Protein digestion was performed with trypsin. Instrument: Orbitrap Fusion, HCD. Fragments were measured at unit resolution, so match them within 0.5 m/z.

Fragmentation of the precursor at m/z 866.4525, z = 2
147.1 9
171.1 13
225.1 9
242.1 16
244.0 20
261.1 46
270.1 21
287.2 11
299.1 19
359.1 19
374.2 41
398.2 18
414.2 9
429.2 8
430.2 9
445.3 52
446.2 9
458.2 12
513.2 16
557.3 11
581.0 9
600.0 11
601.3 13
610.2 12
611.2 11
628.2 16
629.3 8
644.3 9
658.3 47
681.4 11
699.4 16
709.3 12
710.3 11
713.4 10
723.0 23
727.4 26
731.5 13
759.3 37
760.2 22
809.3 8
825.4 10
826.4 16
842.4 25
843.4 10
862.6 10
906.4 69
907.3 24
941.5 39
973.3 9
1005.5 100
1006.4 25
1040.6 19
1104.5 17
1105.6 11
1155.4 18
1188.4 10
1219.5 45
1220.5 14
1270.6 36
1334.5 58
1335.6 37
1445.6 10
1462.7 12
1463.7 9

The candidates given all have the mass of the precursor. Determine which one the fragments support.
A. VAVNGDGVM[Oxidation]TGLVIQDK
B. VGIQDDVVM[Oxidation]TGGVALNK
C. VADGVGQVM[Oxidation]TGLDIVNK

B, which is VGIQDDVVM[Oxidation]TGGVALNK.

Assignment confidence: 0.99
Explained peaks: {"147.1": "y1", "261.1": "y2", "374.2": "y3", "445.3": "y4", "601.3": "y6", "658.3": "y7", "759.3": "y8", "906.4": "y9", "1005.5": "y10", "1104.5": "y11", "1219.5": "y12", "1334.5": "y13", "1462.7": "y14", "270.1": "b3", "398.2": "b4", "513.2": "b5", "628.2": "b6", "727.4": "b7", "826.4": "b8", "973.3": "b9", "1188.4": "b12", "244.0": "y2-NH3", "723.0": "y14-H2O^2+", "610.2": "b6-H2O", "709.3": "b7-H2O", "809.3": "b8-NH3", "242.1": "a3", "699.4": "a7", "446.2": "y4 isotope", "629.3": "b6 isotope", "760.2": "y8 isotope", "907.3": "y9 isotope", "1006.4": "y10 isotope", "1105.6": "y11 isotope", "1220.5": "y12 isotope", "1335.6": "y13 isotope", "1463.7": "y14 isotope"}